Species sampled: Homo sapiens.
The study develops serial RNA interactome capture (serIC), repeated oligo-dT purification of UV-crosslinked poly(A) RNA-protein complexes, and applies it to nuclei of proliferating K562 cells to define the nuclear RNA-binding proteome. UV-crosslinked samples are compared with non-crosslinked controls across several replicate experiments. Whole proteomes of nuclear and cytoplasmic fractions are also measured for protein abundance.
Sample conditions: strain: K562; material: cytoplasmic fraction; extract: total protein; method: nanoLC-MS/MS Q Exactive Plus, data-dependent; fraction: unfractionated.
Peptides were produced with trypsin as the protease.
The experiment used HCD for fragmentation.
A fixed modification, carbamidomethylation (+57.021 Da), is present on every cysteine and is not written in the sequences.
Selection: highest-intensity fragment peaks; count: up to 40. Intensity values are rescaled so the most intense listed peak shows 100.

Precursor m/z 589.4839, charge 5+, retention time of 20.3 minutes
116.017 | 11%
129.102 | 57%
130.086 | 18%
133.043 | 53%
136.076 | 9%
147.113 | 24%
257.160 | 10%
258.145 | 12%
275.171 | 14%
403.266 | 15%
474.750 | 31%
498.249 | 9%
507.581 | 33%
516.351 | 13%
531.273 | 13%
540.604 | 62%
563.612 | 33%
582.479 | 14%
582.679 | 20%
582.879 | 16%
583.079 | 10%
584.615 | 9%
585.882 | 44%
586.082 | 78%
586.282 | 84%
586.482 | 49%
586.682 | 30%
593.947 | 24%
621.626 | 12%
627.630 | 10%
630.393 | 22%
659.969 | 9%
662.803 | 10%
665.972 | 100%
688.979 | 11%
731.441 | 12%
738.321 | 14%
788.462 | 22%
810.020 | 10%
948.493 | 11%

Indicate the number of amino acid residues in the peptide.
A total of 23 residues.

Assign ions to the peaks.
y1 +K at 147.113 | y2 +Q at 275.171 | y3 +K at 403.266 | y4 +L at 516.351 | y5 +N at 630.393 | y6 +T at 731.441 | y7 +G at 788.462 | y8 +C at 948.493 | y8 2+ at 474.750 | y11 2+ +CTD at 662.803 | b11 3+ at 507.581 | b12 3+ +V at 540.604 | b13 3+ +C at 593.947 | b14 3+ +T at 627.630 | b15 3+ +D at 665.972 | b17 3+ +CG at 738.321 | b19 3+ +TN at 810.020 | y1-H2O at 129.102 | y1-NH3 at 130.086 | y2-H2O at 257.160 | y2-NH3 at 258.145 | p-H2O 5+ at 585.882 | p-NH3 5+ at 586.082 | C(cam) immonium at 133.043 | Y immonium at 136.076 | p-NH3 5+ isotope at 586.282 | p-NH3 5+ 2nd isotope at 586.482 | p-NH3 5+ 3rd isotope at 586.682

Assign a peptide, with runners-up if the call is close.
1) LRDRHRHPECYVCTDCGTNLKQK, probability 0.99

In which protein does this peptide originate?
PDZ and LIM domain protein 1 (PDLIM1, O00151), residues 274 to 296.

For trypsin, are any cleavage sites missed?
The count is 4, after R2, R4, R6 and K21.